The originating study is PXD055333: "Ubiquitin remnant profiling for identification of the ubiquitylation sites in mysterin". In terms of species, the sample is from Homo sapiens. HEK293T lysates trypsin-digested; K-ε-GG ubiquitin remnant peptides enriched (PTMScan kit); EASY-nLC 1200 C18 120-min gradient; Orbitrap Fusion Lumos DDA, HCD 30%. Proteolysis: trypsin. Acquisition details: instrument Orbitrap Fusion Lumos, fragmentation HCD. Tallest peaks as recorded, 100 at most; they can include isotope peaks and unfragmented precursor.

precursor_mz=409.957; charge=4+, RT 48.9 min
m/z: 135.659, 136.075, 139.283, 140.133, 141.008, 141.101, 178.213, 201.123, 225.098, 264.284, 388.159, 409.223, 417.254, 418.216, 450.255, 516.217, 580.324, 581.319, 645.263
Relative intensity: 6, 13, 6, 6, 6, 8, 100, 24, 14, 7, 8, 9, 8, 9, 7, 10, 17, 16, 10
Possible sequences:
  SHYQEAIDIYK(gg)R (0.99)
PTMs: a diglycine remnant of ubiquitin on K11; Formula: C72H109N21O23; Matched intensity: 28%; Cleavages seen: 6 of 11; Organism: Homo sapiens; Observed mass: 1635.799 Da; Order not fixed by the main ion series: S1-H2, A6-I9, K11-R12
Interpreted peaks: 136.075 is imm(Y), 225.098 is b2, 388.159 is b3, 417.254 is y2, 516.217 is b4, 580.324 is y3, 645.263 is b5